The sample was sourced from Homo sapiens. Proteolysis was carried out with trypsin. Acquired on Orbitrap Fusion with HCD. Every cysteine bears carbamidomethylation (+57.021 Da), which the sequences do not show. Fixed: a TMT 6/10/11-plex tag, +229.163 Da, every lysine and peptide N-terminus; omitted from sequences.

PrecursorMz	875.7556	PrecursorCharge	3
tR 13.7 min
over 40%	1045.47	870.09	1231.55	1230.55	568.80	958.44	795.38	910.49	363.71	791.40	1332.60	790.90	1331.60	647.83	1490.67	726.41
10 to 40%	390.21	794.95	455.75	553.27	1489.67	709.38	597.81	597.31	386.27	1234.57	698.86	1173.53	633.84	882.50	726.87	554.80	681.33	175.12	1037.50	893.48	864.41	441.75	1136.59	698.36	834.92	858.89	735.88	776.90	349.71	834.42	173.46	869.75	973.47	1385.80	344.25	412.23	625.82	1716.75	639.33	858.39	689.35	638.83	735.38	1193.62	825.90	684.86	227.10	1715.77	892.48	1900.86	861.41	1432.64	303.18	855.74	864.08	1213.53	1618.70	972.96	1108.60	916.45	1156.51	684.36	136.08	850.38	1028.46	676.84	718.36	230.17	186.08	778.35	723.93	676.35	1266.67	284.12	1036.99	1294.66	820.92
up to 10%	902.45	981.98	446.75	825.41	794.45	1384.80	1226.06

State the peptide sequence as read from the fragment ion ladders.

The precursor at m/z 875.7556, charge 3+, has a neutral mass of 2624.245 Da.

Starting from water plus a proton (19.018), the y series reads from the C-terminus:
y1 175.12: +156.10 = R
y2 303.18: +128.06 = Q
y3 390.21: +87.03 = S
y4 553.27: +163.06 = Y
y5 681.33: +128.06 = Q
y6 795.38: +114.05 = N
y7 958.44: +163.06 = Y
y8 1045.47: +87.03 = S
y9 1173.53: +128.06 = Q
y10 1230.55: +57.02 = G
y11 1331.60: +101.05 = T
y12 1432.64: +101.04 = T
y13 1489.67: +57.03 = G
y14 1618.70: +129.03 = E
y15 1715.77: +97.07 = P
From the end of the y ladder to the whole peptide (MH+): 909.48 = residues not identified by this step

b ladder, read from the N-terminal end, beginning with a proton (1.007):
b1 386.27: +385.26 = R with the terminal +229.16
b? 726.41: +340.14 = residues not identified by this step
b? 910.49: +184.08 = perhaps P + S (order unknown)
b? 1136.59: +226.10 = perhaps E + P (order unknown)
b? 1193.62: +57.03 = G
b? 1294.66: +101.04 = T

The steps fix R<gap 340.14><gap 184.08>PEGTTGQSYNQYSQR, where a mass stands for residues that they leave open.

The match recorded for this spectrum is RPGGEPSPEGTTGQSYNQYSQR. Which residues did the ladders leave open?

340.14: PGGE, 340.138 by calculation
184.08: PS, 184.085 by calculation
Calculated mass 2624.242 Da; observed 2624.245 Da.

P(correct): 99%
Annotated peaks:
1045.47 y8
870.09 prec-NH3 3+
1231.55 y10 isotope
1230.55 y10
568.80 b9 2+
958.44 y7
795.38 y6
910.49 b7
363.71 b5 2+
791.40 b14 2+ isotope
1332.60 y11 isotope
790.90 b14 2+
1331.60 y11
647.83 b11 2+
1490.67 y13 isotope
726.41 b5
390.21 y3
455.75 b7 2+
553.27 y4
1489.67 y13
709.38 b5-NH3
597.81 b10 2+ isotope
597.31 b10 2+
386.27 b1
698.86 b12 2+ isotope
1173.53 y9
882.50 a7
726.87 b13 2+
681.33 y5
175.12 y1
893.48 b7-NH3
1136.59 b9
698.36 b12 2+
834.92 b15 2+ isotope
858.89 y15 2+ isotope
834.42 b15 2+
869.75 prec-H2O 3+
973.47 b17 2+ isotope
412.23 b6 2+
639.33 b11-H2O 2+ isotope
858.39 y15 2+
689.35 b12-H2O 2+
638.83 b11-H2O 2+
1193.62 b10
825.90 b15-NH3 2+
227.10 internal EP
1715.77 y15
892.48 b7-H2O
1432.64 y12
303.18 y2
1213.53 y10-NH3
1618.70 y14
972.96 b17 2+
1108.60 a9
1156.51 y9-NH3
136.08 imm(Y)
230.17 whole tag
778.35 y6-NH3
1266.67 a11
284.12 internal GEP
1036.99 b18 2+
1294.66 b11
446.75 b7-H2O 2+
825.41 b15-H2O 2+